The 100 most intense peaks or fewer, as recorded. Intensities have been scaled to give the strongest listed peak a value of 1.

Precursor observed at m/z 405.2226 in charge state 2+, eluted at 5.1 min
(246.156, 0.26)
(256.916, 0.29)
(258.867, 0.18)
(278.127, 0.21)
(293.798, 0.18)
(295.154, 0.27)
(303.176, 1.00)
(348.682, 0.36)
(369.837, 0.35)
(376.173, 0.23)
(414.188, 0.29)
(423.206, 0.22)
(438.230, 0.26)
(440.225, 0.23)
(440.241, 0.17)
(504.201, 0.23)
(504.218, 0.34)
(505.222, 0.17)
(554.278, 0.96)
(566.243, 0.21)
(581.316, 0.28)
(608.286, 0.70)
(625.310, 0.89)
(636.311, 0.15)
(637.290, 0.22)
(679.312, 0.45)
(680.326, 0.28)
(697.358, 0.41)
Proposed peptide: LAANHGAR
Probability correct: 0.99
PTMs: none
Formula: C33H56N14O10
Calculated mass: 808.4304 Da
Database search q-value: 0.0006
Protein: N-succinylarginine dihydrolase 1 (astB1, Q9AAL4)
Protein positions: 180-187
Taxon: Caulobacter vibrioides
Observed mass: 808.431 Da
Order not fixed by the main ion series: A7-R8
Assignments: 246.16 = y2, 303.18 = y3, 348.68 = y7^2+, 423.21 = y4-NH3, 440.24 = y4, 554.28 = y5, 608.29 = y6-NH3, 625.31 = y6

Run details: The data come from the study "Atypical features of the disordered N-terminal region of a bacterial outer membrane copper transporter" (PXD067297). Sample from Caulobacter vibrioides NA1000. Conditions of this sample: strain: NA1000; medium: PYE. Cleavage enzyme: trypsin. Measurements were performed with timsTOF Pro as the instrument.